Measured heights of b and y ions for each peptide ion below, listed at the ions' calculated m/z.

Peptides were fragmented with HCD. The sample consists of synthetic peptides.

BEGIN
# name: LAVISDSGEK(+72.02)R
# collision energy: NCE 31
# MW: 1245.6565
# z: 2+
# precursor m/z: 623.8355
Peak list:
'175.119','20' y1
'185.128','86' b2
'284.197','69' b3
'375.235','13' y2
'382.183','1' y6++
'397.281','1' b4
'425.699','1' y7++
'482.241','4' y8++
'484.313','1' b5
'504.278','5' y3
'531.775','1' y9++
'648.331','33' y5
'686.372','1' b7
'743.393','1' b8
'763.358','20' y6
'850.390','100' y7
'872.436','1' b9
'963.474','45' y8
'1062.543','12' y9
'1133.580','2' y10
END

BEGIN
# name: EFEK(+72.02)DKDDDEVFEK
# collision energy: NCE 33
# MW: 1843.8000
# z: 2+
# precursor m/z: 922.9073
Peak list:
'147.113','96' y1
'276.155','53' y2
'277.118','40' b2
'406.161','9' b3
'423.224','100' y3
'441.198','8' y7++
'522.292','26' y4
'597.743','6' b9++
'606.277','7' b4
'620.272','18' y10++
'651.335','28' y5
'662.265','10' b10++
'720.330','29' y11++
'766.362','19' y6
'784.852','23' y12++
'858.386','22' y13++
'881.389','20' y7
'964.426','9' b7
'996.416','42' y8
'1079.453','13' b8
'1124.511','30' y9
'1194.480','26' b9
'1239.538','43' y10
'1323.522','31' b10
'1422.591','24' b11
'1439.654','25' y11
'1568.696','8' y12
'1569.659','7' b12
'1698.702','6' b13
END

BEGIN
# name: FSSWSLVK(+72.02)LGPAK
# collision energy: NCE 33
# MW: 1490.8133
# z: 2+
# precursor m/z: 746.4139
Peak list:
'147.113','24' y1
'218.150','8' y2
'235.108','17' b2
'315.203','46' y3
'322.140','6' b3
'372.224','86' y4
'485.308','50' y5
'685.424','67' y6
'784.493','61' y7
'897.577','39' y8
'984.609','100' y9
'1170.688','24' y10
'1257.720','21' y11
'1344.752','9' y12
END

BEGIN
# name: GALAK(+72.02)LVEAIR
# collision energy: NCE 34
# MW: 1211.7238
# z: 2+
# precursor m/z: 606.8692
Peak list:
'129.066','3' b2
'175.119','22' y1
'242.150','38' b3
'288.203','7' y2
'313.187','12' b4
'359.240','19' y3
'450.779','7' y7++
'486.298','2' y8++
'488.283','29' y4
'513.303','9' b5
'542.840','1' y9++
'587.351','64' y5
'626.387','3' b6
'700.435','100' y6
'900.551','72' y7
'971.588','68' y8
'1084.672','8' y9
END

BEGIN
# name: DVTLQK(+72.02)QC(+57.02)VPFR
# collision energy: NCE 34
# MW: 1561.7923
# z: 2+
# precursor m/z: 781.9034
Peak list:
'175.119','21' y1
'215.103','34' b2
'316.150','35' b3
'322.187','4' y2
'419.240','100' y3
'429.234','5' b4
'518.309','14' y4
'557.293','3' b5
'567.790','2' y8++
'757.409','5' b6
'885.468','1' b7
'1388.688','2' b11
END

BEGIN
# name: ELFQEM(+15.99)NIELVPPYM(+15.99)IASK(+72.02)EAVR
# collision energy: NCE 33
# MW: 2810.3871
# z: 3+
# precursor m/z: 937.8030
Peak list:
'175.119','14' y1
'243.134','5' b2
'274.187','3' y2
'345.224','3' y3
'474.267','3' y4
'518.261','2' b4
'546.790','1' y9++
'647.304','3' b5
'674.383','3' y5
'676.848','7' y11++
'725.374','100' y12++
'761.415','11' y6
'794.339','2' b6
'832.452','18' y7
'908.382','8' b7
'945.536','15' y8
'1021.466','10' b8
'1092.572','4' y9
'1150.509','8' b9
'1255.635','2' y10
'1263.593','2' b10
'1352.688','6' y11
'1449.741','21' y12
END

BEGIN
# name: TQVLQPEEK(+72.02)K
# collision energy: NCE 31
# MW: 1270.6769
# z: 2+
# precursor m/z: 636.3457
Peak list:
'147.113','9' y1
'230.114','100' b2
'329.182','43' b3
'347.229','15' y2
'351.687','1' y5++
'415.716','1' y6++
'442.266','7' b4
'476.271','10' y3
'570.325','2' b5
'605.314','2' y4
'702.367','66' y5
'830.425','6' y6
'943.509','21' y7
'1042.578','27' y8
'1170.636','1' y9
END

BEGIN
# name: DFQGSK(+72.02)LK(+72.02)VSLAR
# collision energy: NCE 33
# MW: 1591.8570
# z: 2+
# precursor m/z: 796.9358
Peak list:
'175.119','15' y1
'246.156','12' y2
'263.103','14' b2
'359.240','9' y3
'391.161','8' b3
'446.272','50' y4
'448.183','8' b4
'529.832','2' y8++
'535.215','2' b5
'545.341','36' y5
'665.888','2' y11++
'735.331','2' b6
'745.457','54' y6
'848.415','3' b7
'858.541','52' y7
'1048.531','1' b8
'1058.657','28' y8
'1145.689','29' y9
'1202.710','100' y10
'1330.769','13' y11
END

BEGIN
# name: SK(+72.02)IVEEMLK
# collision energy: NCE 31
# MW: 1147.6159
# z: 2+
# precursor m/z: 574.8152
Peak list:
'147.113','25' y1
'260.197','12' y2
'260.644','1' y4++
'288.155','100' b2
'391.237','12' y3
'401.239','35' b3
'431.241','2' y7++
'445.220','1' b7++
'520.280','12' y4
'531.299','4' y8++
'649.323','20' y5
'748.391','58' y6
'758.393','3' b6
'861.475','72' y7
'889.434','1' b7
'1002.518','4' b8
END

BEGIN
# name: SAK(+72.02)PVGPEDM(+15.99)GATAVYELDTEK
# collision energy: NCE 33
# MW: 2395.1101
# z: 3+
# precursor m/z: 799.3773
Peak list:
'147.113','28' y1
'359.193','100' b3
'377.203','14' y3
'492.230','16' y4
'605.314','25' y5
'734.357','31' y6
'897.420','69' y7
'996.488','39' y8
'1067.526','31' y9
'1125.510','14' b21++
'1168.573','40' y10
END

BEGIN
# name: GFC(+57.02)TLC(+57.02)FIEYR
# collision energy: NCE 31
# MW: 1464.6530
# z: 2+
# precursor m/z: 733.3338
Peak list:
'175.119','85' y1
'205.097','34' b2
'338.182','39' y2
'365.128','11' b3
'467.225','29' y3
'579.260','1' b5
'580.309','13' y4
'631.289','11' y9++
'727.377','25' y5
'887.408','100' y6
'1000.492','30' y7
'1101.540','36' y8
'1261.570','10' y9
'1291.549','2' b10
END